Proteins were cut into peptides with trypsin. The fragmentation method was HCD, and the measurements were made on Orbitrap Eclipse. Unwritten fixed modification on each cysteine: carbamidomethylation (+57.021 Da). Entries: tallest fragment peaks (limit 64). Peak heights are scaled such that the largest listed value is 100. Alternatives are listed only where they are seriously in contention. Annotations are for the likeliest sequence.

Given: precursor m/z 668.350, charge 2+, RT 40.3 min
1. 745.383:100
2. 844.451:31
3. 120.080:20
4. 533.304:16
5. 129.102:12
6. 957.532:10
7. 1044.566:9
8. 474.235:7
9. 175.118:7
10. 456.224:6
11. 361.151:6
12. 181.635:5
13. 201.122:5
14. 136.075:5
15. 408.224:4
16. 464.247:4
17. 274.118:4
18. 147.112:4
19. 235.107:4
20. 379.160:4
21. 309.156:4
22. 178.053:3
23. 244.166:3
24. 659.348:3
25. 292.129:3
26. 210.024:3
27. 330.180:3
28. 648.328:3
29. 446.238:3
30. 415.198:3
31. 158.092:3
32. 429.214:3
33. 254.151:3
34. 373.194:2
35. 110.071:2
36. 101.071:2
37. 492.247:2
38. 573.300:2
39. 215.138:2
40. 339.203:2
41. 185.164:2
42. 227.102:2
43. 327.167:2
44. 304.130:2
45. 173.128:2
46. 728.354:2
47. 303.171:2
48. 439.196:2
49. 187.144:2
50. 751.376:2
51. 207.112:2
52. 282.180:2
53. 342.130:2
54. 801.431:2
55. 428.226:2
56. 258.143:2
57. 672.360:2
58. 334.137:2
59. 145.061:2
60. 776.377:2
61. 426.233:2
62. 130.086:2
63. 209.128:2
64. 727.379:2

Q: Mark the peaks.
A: 175.12 = y1 +R, 533.30 = y5, 648.33 = y6 +D, 745.38 = y7 +P, 373.19 = y7++, 844.45 = y8 +V, 957.53 = y9 +L, 1044.57 = y10 +S, 145.06 = b2 +GS, 292.13 = b3 +F, 379.16 = b4 +S, 492.25 = b5 +L, 158.09 = y1-NH3, 727.38 = y7-H2O, 728.35 = y7-NH3, 274.12 = b3-H2O, 361.15 = b4-H2O, 474.24 = b5-H2O, 573.30 = b6-H2O, 464.25 = a5, 659.35 = parent-H2O++, 173.13 = internal SL-CO, 201.12 = internal SL, 207.11 = internal SF-CO, 235.11 = internal SF, 120.08 = immonium F

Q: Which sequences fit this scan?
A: GSFSLVPDSTVAR
How sure: secure, 99%

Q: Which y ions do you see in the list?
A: y1, y5, y6, y7, y8, y9 and y10.

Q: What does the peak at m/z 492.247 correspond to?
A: The annotation at m/z 492.247 is b5, which stands for the first 5 residues (GSFSL), charge 1+.